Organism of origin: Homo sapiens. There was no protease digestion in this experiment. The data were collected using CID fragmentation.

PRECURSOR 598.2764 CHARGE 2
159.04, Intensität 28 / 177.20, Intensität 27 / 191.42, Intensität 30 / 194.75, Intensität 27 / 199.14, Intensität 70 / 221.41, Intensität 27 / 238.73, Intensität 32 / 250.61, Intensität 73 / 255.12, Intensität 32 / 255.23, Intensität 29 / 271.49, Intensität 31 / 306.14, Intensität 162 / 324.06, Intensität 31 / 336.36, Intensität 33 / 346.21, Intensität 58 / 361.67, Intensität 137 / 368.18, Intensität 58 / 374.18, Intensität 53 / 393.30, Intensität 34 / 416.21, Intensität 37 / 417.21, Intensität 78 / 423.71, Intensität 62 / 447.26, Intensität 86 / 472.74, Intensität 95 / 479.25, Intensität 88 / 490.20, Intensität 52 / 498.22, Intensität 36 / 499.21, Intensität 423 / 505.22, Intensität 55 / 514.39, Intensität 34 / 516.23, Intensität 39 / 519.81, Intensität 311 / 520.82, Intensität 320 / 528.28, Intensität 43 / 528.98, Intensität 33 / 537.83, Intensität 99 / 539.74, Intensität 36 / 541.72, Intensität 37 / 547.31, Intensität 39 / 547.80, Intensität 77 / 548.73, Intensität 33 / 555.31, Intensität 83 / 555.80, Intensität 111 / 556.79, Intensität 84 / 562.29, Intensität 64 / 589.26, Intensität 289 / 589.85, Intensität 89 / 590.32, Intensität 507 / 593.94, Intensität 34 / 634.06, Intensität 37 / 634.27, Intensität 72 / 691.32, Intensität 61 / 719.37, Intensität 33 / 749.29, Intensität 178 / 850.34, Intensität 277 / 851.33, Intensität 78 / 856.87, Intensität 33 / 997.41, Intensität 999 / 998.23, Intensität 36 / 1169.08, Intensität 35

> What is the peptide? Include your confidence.
VVFTDEMAHF
Chance of being right: 99%

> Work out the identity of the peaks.
y8	997.41
y8²⁺	499.21
y7	850.34
y6	749.29
b4	447.26
y5	634.27
b5	562.29
b6	691.32
b3	346.21
y4	505.22
y3	374.18
y8-H2O²⁺	490.20
y9-H2O²⁺	539.74
y9²⁺	548.73

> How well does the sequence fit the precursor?
Using the theoretical m/z of 598.2762, one obtains an error of +0.3 ppm.

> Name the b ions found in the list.
b3, b4, b5 and b6.

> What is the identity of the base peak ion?
m/z 997.41: y8, the last 8 residues (FTDEMAHF), charge 1+.

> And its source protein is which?
Catalase (CAT, P04040), residues 55 to 64 (other genes whose proteins hold it: 1).